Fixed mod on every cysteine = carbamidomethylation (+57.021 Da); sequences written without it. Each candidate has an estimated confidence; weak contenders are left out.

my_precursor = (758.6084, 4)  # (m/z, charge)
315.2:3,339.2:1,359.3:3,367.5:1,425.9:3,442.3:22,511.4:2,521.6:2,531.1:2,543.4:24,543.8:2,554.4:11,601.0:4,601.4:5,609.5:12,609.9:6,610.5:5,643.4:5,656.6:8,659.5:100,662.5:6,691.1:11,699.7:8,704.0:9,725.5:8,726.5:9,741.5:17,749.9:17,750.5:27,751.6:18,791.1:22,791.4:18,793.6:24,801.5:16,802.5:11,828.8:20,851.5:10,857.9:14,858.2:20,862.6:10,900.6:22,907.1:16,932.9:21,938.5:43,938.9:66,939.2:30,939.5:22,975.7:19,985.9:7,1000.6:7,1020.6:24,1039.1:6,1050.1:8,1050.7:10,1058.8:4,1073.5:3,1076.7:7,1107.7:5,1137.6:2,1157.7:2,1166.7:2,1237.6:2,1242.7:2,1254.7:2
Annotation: 643.4 y5 | 801.5 y7 +GT | 1242.7 y24++ | 828.8 y24+++ | 857.9 y25+++ +S | 900.6 y26+++ +Q | 938.9 y27+++ +N | 609.9 b12++ | 851.5 b17++ | 1050.7 b21++ | 726.5 y6-H2O | 315.2 b3-H2O | 791.1 y23+++ or b24-H2O+++
Putative peptide: SMNQSLGADRSAGAAFHSPDVMGTGIYYK (0.90)
Molecular formula: C130H199N37O43S2
Calculated monoisotopic mass: 3030.3964 Da
Matched intensity: 24%
Source protein: Porin (BAE30_05215, A0A1E7YXU5)
Position in protein: 148-176
Protein's organism: Acidithiobacillus caldus
Neutral mass: 3030.404 Da

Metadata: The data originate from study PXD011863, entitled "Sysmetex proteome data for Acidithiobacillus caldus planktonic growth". Derived from Acidithiobacillus caldus. The digestion used trypsin. The measurements were made on LTQ Orbitrap Elite. MS2 resolution: low (0.5 m/z tolerance).